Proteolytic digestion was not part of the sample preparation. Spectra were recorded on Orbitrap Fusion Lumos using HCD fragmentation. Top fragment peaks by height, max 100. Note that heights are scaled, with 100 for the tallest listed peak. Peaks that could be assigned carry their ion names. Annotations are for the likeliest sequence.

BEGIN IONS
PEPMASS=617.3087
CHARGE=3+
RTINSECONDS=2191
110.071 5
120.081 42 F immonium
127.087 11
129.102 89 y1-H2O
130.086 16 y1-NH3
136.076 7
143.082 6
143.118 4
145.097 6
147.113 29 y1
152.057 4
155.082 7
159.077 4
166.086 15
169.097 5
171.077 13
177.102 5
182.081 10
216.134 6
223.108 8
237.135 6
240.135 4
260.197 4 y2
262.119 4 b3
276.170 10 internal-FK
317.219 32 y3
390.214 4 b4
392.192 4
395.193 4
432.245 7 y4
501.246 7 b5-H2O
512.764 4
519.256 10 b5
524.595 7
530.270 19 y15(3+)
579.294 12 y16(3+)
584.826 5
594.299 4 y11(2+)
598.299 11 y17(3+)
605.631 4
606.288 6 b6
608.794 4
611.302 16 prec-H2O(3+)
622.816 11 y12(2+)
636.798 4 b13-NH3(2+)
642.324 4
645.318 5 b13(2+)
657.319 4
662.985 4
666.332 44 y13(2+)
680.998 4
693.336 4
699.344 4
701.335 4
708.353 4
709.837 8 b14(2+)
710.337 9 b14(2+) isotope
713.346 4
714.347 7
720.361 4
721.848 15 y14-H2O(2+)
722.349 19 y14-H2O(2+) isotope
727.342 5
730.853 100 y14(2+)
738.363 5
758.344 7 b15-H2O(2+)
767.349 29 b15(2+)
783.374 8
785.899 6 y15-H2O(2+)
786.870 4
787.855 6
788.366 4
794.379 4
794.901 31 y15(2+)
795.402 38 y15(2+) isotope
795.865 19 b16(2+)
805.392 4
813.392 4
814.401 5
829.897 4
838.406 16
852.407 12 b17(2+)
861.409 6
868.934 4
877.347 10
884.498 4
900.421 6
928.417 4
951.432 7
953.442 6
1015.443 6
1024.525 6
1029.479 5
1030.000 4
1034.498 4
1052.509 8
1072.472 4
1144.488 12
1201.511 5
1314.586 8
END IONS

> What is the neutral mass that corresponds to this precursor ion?
In daltons, 1848.904, from (m/z − 1.00728) × 3.

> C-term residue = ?
It is lysine (K).

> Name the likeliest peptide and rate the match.
GGFKESGNGRELGEDGLK
ID confidence: near certain, 99%